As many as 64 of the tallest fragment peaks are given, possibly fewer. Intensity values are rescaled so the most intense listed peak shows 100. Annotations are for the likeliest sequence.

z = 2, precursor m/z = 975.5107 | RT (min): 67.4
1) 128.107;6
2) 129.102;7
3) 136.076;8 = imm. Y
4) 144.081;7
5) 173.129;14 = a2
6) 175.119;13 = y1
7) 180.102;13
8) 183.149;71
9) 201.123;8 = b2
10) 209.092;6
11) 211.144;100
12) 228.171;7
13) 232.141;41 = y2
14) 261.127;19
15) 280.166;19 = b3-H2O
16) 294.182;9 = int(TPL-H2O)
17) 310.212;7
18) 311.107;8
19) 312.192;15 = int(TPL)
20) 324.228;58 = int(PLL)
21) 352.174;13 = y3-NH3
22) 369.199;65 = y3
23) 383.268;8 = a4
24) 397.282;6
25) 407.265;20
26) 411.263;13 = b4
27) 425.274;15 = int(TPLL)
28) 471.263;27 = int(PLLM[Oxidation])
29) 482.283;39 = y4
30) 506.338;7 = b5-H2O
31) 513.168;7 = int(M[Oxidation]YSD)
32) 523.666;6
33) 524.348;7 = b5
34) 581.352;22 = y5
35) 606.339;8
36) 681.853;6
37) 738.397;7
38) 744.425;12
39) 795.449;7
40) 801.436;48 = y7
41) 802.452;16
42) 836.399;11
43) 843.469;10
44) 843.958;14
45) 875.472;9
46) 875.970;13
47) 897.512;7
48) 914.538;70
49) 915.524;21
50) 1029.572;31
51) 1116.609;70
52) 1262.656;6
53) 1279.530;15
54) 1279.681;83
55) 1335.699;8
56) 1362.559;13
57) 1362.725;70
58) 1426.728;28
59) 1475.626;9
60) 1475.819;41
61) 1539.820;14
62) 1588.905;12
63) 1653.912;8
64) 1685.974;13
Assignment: VTPLLM[Oxidation]YSDLGYVIHGR
Estimated probability: 99%
Alternative assignments: n/a
Modifications: oxidation on M6
Elemental formula: C89H140N22O25S
Calculated monoisotopic mass: 1949.0081 Da
Mass error: -0.6 ppm
Taxon: Homo sapiens

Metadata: The sample material stems from Homo sapiens. Recorded for this sample: clinical group: histologically normal; time: fetal; material: gut; extract: basic reversed-phase peptide fractionation; method: basic reversed-phase fractionation, LTQ Orbitrap Elite; fraction: 03. Proteins were digested with trypsin. Peptide fragmentation: HCD.